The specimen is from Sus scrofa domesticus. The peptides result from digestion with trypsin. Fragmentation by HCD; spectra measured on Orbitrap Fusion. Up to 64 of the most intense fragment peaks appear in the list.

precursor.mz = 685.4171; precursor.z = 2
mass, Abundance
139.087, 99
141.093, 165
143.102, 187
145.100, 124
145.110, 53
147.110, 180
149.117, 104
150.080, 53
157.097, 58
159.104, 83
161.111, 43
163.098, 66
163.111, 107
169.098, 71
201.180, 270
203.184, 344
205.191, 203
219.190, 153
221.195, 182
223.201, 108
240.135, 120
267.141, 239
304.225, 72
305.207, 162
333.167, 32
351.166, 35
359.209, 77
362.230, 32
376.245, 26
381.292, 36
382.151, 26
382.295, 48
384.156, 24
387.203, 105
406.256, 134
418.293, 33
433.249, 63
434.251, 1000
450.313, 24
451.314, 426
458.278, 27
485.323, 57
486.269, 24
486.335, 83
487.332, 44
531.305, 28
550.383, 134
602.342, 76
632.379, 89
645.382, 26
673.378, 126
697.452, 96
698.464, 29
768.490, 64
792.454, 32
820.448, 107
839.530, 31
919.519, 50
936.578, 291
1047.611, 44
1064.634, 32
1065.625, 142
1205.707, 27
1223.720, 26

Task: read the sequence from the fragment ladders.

Precursor m/z 685.4171, charge 2+, neutral mass 1368.820 Da.

Series: y; read from: C-terminus; start: water plus a proton (19.018):
y1 451.314: +432.296 = K(+304.21)
y2 550.383: +99.069 = V
y3 697.452: +147.069 = F
y4 768.490: +71.038 = A
y5 839.530: +71.040 = A
y6 936.578: +97.048 = P
How far from the last y ion to MH+? 433.25 = E with the terminal +304.21

b ions read from the N-terminal end; the starting point is a proton (1.007):
b1 434.251: +433.244 = E with the terminal +304.21
b2 531.305: +97.054 = P
b3 602.342: +71.037 = A
b4 673.378: +71.036 = A
b5 820.448: +147.070 = F
b6 919.519: +99.071 = V
Gap from the last b ion to MH+ - H2O: 432.30 = K(+304.21)

The peptide assignment is (itraq8)-EPAAFVK(itraq8), for which the calculated mass is 1368.823 Da.

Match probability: 0.99
Identified fragments: PAA internal (240.135), PAAF internal (387.203), a1 (406.256), b1 (434.251), y1 (451.314), PAAFV internal (486.269), b2 (531.305), y2 (550.383), b3 (602.342), a4 (645.382), b4 (673.378), y3 (697.452), y4 (768.490), a5 (792.454), b5 (820.448), y5 (839.530), b6 (919.519), y6 (936.578)